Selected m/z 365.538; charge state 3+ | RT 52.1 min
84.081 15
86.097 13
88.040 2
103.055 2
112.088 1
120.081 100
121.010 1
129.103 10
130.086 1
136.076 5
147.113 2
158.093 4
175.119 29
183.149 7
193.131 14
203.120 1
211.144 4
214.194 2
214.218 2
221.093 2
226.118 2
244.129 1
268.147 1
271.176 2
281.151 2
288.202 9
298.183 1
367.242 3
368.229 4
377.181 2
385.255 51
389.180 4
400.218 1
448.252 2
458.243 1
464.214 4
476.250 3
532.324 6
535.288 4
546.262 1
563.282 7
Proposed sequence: DKYGVFPLR [0.99]
Mods: none
Elemental formula: C52H79N13O13
Monoisotopic mass: 1093.5920 Da
Backbone bonds with an ion: 6 of 8
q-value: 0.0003
Peak labels: {"y1": 175.119, "y2": 288.202, "y3": 385.255, "y3^2": 193.131, "y4": 532.324, "b2": 244.129, "b4": 464.214, "b5": 563.282, "y1-NH3": 158.093, "y2-NH3": 271.176, "y3-H2O": 367.242, "y3-NH3": 368.229, "b2-H2O": 226.118, "b3-H2O": 389.180, "a1": 88.040, "a5": 535.288, "internal PL-CO": 183.149, "internal PL": 211.144, "internal YG": 221.093, "internal KYGV": 448.252, "immonium K-NH3": 84.081, "immonium L/I": 86.097, "immonium R-NH3": 112.088, "immonium F": 120.081, "immonium Y": 136.076}

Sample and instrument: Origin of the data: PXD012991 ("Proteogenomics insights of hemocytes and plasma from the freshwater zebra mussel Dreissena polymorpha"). The biological source of the sample is Dreissena polymorpha. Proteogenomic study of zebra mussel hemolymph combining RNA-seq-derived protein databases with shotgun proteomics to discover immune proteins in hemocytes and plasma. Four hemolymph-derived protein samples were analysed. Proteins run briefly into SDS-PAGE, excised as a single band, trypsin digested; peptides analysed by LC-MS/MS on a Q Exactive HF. The proteins had been digested by trypsin.